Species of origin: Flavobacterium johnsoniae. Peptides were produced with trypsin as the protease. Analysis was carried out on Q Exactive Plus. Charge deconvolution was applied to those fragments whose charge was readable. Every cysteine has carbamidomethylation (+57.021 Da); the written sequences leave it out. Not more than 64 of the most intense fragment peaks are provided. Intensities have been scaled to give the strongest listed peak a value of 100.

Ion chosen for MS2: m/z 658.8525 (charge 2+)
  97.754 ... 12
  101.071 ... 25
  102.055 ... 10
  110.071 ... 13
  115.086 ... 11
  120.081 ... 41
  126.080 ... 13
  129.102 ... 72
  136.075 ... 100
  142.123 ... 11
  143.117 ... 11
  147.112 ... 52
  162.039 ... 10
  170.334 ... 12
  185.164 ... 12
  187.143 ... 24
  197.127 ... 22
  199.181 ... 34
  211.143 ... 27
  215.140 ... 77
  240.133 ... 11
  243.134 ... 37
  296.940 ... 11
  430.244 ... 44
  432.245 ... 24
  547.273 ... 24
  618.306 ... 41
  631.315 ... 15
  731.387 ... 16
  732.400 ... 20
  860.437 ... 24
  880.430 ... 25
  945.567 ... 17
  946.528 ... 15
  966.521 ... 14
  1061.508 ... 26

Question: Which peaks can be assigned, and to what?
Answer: 147.112 is y_1+, 432.245 is y_4+, 547.273 is y_5+, 618.306 is y_6+, 731.387 is y_7+, 860.437 is y_8+, 215.140 is b_2+, 129.102 is y_1-H2O+, 197.127 is b_2-H2O+, 187.143 is a_2+, 102.055 is immonium E

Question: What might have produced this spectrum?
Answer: LTLEEIAN(deam)GVEK
Confidence in the match: high